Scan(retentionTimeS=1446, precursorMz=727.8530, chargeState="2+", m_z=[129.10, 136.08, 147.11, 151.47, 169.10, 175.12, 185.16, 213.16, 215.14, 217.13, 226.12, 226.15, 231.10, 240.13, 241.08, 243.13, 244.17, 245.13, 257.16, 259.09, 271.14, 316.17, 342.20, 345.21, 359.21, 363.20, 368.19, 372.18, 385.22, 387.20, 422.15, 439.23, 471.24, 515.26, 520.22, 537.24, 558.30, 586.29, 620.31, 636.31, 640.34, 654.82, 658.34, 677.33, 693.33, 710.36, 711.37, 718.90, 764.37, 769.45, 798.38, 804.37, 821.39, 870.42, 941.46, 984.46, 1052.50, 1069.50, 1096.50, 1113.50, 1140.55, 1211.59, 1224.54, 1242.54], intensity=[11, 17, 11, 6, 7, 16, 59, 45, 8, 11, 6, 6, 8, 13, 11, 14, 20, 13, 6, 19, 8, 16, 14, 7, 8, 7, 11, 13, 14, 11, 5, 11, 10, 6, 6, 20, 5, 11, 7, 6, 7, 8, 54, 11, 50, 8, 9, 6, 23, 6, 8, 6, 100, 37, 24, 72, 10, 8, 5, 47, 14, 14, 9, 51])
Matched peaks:
ion	m/z
y1	175.12
y3	363.20
y4	537.24
y5	636.31
y6	693.33
y7	764.37
y8	821.39
y9	984.46
y10	1113.50
y11	1242.54
b2	213.16
b3	342.20
b4	471.24
y4-NH3	520.22
y8-NH3	804.37
y11-H2O	1224.54
a2	185.16
internal LE-CO	215.14
internal EE-CO	231.10
internal EE-H2O	241.08
internal LE	243.13
internal EE	259.09
internal LEE	372.18
internal EEY	422.15
imm. Y	136.08
Putative peptide: VLEEYGAGVC[Propionamide]STR
Certainty: very likely
Lower-ranked matches: -
Modifications: propionamide on C10
Calculated mass: 1453.6871 Da
Error: +3.0 ppm
Backbone bonds with an ion: 10 of 12
Taxon: Homo sapiens
Observed mass: 1453.691 Da

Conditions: The sample comes from Homo sapiens. Sample conditions: strain: HEK-293T; material: cells; genotype: Flag-CDK4 overexpression; treatment: anti-Flag immunoprecipitation; time: 48 h after transfection; extract: Flag M2-agarose pull-down, SDS-PAGE. Digestion: trypsin. Run on Orbitrap Fusion Lumos, fragmented with HCD.